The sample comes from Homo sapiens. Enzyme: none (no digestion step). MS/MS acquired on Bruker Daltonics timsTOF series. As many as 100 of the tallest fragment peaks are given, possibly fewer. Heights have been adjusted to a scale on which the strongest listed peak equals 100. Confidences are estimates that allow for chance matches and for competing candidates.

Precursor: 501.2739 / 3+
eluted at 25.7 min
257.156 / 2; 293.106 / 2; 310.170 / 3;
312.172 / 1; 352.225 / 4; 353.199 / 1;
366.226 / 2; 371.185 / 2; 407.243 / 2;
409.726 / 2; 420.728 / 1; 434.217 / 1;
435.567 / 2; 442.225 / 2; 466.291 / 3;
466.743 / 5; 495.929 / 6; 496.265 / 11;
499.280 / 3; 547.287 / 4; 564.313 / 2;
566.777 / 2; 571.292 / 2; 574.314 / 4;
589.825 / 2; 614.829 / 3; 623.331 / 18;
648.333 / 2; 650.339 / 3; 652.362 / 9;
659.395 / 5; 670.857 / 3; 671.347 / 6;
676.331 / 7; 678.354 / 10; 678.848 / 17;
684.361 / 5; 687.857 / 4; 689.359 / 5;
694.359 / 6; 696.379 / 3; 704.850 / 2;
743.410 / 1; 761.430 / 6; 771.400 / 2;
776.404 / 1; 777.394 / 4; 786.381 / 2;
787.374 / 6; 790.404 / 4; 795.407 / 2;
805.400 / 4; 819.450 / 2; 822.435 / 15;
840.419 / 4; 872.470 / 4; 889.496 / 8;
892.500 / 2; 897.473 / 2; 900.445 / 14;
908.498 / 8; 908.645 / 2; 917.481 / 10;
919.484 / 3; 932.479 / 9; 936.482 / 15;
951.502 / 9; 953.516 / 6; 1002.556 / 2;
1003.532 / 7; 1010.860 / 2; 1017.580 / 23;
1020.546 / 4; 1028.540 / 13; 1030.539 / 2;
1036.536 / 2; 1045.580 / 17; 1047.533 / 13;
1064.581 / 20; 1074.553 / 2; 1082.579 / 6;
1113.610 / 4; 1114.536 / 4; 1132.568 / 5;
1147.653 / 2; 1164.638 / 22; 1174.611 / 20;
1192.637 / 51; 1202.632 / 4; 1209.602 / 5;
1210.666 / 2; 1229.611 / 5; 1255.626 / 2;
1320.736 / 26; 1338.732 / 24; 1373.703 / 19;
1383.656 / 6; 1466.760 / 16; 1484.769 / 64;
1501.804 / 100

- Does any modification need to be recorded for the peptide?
  None.

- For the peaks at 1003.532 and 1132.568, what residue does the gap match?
  For a gap of 129.036, the match is glutamate (E), with residue mass 129.043.

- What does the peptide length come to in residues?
  11 residues.

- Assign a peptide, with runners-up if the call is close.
  KQIEYRNLFKY
Confidence in the match: very strong

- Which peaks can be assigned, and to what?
  310.170	y2
684.361	y5
420.728	y6^2
1003.532	y7
1132.568	y8
566.777	y8^2
623.331	y9^2
1373.703	y10
257.156	b2
499.280	b4
409.726	b6^2
932.479	b7
466.743	b7^2
1045.580	b8
1192.637	b9
1320.736	b10
1114.536	y8-18
614.829	y9-17^2
678.354	y10-18^2
678.848	y10-17^2
352.225	b3-18
1028.540	b8-17
1174.611	b9-18
652.362	b10-17^2
1017.580	a8
1164.638	a9
1501.804	precursor
371.185	int. QIE
547.287	int. YRNL

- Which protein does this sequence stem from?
  Deoxynucleoside triphosphate triphosphohydrolase SAMHD1 (SAMHD1, Q9Y3Z3), residues 446 to 456.

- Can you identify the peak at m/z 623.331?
  The ion at m/z 623.331 is y9^2, corresponding to the last 9 residues (IEYRNLFKY), charge 2+.